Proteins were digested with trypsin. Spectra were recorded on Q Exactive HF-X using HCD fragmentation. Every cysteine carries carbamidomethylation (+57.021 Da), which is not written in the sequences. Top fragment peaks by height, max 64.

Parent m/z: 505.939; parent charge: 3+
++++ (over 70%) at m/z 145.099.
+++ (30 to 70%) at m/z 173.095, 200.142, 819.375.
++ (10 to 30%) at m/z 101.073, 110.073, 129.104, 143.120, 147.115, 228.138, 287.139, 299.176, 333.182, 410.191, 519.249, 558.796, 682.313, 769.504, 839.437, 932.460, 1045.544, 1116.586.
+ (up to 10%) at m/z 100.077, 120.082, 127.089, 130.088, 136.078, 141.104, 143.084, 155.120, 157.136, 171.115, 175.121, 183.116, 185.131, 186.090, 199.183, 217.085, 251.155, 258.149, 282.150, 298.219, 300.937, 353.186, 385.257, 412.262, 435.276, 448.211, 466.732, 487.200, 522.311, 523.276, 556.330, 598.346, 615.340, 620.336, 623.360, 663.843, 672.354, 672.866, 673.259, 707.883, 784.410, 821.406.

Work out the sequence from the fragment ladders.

For precursor m/z 505.939 and charge 3+: neutral mass 1514.795 Da.

y ladder (C-terminus first), start = water + proton (19.018):
y1 147.115: +128.097 = K
y(n) 333.182: +186.067 = a gap, perhaps W, or A + D, or E + G
y(n) 448.211: +115.029 = D
y(n) 519.249: +71.038 = A
y(n) 682.313: +163.064 = Y
y(n) 819.375: +137.062 = H
y(n) 932.460: +113.085 = L/I
y(n) 1045.544: +113.084 = L/I
y(n) 1116.586: +71.042 = A
Between the last y ion and the whole peptide (MH+): 399.22 = a gap, not read here

b series from the N-terminal end, starting value H+ (1.007):
b2 173.095: +172.088 = a gap, perhaps A + T
b3 287.139: +114.044 = N

Between the cleavages of b 287.139 and y 1116.586, by the precursor mass: 113.08 = L/I

These steps get as far as <gap 172.088>NLALLHYAD<gap 186.067>K, leaving the gaps open. L stands for leucine or isoleucine, which have the same mass.

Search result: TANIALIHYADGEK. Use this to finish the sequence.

Gap 172.088 -> TA (172.085)
Gap 186.067 -> GE (186.064)
The whole peptide comes to 1514.773 Da, against 1514.795 measured.

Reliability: 0.99
Assigned peaks:
110.073 → immonium H
129.104 → y1-H2O
130.088 → y1-NH3
136.078 → immonium Y
145.099 → a2
147.115 → y1
157.136 → int(IA-CO)
173.095 → b2
185.131 → int(IA)
186.090 → int(AN)
200.142 → int(NI-CO)
228.138 → int(NI)
251.155 → int(IH)
258.149 → y2-H2O
287.139 → b3
298.219 → int(IAL)
299.176 → int(ANI)
333.182 → y3
410.191 → y7++
412.262 → int(NIAL)
435.276 → int(ALIH)
448.211 → y4
466.732 → y8++
487.200 → int(HYAD)
519.249 → y5
523.276 → y9++
558.796 → y10++
615.340 → y11++
663.843 → y12-NH3++
672.354 → y12++
682.313 → y6
707.883 → y13++
819.375 → y7
932.460 → y8
1045.544 → y9
1116.586 → y10